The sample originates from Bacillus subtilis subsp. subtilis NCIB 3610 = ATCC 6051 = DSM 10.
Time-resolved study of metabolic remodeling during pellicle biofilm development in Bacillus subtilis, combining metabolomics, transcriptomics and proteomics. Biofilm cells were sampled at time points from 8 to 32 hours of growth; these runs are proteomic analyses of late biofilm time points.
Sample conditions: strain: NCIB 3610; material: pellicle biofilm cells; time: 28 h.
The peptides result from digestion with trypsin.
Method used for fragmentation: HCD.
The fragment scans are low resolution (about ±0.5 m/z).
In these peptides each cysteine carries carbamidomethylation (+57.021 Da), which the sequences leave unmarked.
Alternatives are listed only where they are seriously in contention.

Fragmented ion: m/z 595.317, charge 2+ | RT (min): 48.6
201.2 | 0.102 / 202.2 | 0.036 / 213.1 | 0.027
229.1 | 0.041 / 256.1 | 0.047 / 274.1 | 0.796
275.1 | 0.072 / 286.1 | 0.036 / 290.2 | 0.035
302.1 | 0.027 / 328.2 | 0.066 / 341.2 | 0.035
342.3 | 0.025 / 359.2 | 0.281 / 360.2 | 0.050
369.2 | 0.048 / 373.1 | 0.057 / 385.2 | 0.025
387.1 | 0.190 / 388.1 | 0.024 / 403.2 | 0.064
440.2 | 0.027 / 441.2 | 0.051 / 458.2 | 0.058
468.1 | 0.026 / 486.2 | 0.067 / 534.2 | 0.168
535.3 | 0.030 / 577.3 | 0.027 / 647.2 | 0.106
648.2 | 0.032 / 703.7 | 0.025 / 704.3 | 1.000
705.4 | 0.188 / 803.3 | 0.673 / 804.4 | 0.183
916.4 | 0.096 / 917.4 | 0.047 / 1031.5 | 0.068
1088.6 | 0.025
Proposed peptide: TGDIVGLMLDR (99%)
Formula: C50H88N14O17S; Monoisotopic mass: 1188.6173 Da; Backbone bonds with an ion: 9 of 10; Protein match: Plipastatin synthase subunit B (ppsB, P39846); Taxon: Bacillus subtilis; Residues whose order the peaks leave open: D10-R11
Fragment matches:
| m/z | ion |
|---|---|
| 290.2 | y2 |
| 403.2 | y3 |
| 534.2 | y4 |
| 647.2 | y5 |
| 704.3 | y6 |
| 803.3 | y7 |
| 916.4 | y8 |
| 1031.5 | y9 |
| 1088.6 | y10 |
| 274.1 | b3 |
| 387.1 | b4 |
| 486.2 | b5 |
| 385.2 | y3-H2O |
| 256.1 | b3-H2O |
| 369.2 | b4-H2O |
| 468.1 | b5-H2O |
| 359.2 | a4 |
| 458.2 | a5 |
| 388.1 | b4 isotope |
| 535.3 | y4 isotope |
| 648.2 | y5 isotope |
| 705.4 | y6 isotope |
| 804.4 | y7 isotope |
| 917.4 | y8 isotope |